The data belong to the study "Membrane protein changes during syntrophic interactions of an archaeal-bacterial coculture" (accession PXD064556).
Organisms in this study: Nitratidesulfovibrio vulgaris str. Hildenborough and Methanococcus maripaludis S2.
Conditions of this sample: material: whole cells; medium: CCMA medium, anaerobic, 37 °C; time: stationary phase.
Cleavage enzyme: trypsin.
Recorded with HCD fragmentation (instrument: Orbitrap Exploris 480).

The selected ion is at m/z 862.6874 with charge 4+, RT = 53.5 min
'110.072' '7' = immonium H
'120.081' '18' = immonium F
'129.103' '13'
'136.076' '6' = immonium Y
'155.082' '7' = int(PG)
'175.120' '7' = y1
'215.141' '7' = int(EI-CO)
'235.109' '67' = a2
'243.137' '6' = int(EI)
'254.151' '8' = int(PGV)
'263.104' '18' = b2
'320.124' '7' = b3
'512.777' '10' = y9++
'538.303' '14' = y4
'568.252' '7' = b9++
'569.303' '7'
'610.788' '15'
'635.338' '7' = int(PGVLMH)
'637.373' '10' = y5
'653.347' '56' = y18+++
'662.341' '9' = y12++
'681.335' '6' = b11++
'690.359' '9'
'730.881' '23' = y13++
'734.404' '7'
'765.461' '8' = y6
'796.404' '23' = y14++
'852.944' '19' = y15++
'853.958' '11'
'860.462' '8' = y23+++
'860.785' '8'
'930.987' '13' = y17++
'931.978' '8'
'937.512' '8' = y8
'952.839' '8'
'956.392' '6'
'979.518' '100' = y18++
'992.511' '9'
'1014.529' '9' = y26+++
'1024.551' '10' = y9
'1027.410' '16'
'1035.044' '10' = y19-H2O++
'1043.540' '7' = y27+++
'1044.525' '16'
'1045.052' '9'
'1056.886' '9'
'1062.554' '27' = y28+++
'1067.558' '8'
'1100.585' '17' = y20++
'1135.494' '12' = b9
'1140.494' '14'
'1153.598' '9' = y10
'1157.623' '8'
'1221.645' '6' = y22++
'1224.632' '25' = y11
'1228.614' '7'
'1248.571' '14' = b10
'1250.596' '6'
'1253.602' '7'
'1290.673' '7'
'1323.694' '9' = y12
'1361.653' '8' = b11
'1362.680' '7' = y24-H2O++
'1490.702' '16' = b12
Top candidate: N[Deamidated]FGSWLYHEILEPGVLMHVAESGDKVYTVR - high
Modified residues: deamidation on N1 | Precursor error: +6.8 ppm | Intensity explained: 76% | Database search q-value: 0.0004 | Protein: Sulfite reductase, dissimilatory-type subunit beta (dsvB, P45575) | Protein positions: 37-66 | Organism: Nitratidesulfovibrio vulgaris | Precursor neutral mass: 3446.720 Da